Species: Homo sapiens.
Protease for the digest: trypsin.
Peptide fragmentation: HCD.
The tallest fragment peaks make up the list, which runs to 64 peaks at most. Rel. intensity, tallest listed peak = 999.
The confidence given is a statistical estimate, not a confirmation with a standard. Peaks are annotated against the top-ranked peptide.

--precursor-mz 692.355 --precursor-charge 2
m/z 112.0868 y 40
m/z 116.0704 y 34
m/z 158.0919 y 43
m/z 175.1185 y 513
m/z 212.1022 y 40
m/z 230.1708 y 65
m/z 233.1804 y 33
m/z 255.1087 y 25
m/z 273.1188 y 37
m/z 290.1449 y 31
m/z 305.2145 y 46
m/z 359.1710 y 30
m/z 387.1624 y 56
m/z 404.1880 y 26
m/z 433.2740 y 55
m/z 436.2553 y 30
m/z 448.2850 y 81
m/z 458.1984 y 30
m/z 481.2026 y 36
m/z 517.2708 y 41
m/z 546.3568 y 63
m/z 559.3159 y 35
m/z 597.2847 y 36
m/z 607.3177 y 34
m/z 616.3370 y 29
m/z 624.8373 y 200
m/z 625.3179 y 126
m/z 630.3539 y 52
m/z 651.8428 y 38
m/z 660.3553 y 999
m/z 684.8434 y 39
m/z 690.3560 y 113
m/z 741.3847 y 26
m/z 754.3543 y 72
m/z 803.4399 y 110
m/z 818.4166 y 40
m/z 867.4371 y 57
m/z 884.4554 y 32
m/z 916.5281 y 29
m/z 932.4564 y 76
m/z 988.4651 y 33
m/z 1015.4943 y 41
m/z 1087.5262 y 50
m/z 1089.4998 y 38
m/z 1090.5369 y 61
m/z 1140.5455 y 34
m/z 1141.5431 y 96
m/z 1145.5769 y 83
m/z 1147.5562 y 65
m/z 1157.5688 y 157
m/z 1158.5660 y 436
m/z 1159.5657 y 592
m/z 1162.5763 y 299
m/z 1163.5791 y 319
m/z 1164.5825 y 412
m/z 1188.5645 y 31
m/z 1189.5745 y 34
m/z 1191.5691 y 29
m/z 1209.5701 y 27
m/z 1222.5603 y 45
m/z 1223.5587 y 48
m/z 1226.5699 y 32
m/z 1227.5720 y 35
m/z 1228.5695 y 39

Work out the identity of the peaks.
{"y_1": 175.1185, "y_2": 290.1449, "y_3": 404.1880, "y_4": 517.2708, "y_5": 630.3539, "y_7": 818.4166, "y_8": 932.4564, "b_4": 754.3543, "b_5": 867.4371, "y_1-NH3": 158.0919, "y_2-NH3": 273.1188, "y_3-NH3": 387.1624, "b_3-CH4SO": 559.3159, "b_4-CH4SO": 690.3560, "b_5-CH4SO": 803.4399, "b_6-CH4SO": 916.5281, "b_8-H2O": 1191.5691, "precursor-CH4SO(2+)": 660.3553, "imm(R-NH3)": 112.0868, "tag ion": 305.2145}

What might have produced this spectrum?
[+304.2071]-M[+15.9949]NGMLLNDR
Match probability: 0.85
Alternatives: [+304.2071]-MNGM[+15.9949]LLNDR (0.10)
Localization is not certain.

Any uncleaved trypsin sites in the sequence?
The peptide contains none.

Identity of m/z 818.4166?
The signal at m/z 818.4166 is annotated y_7: the last 7 residues (GMLLNDR), charge 1+.

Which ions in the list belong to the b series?
b4 and b5.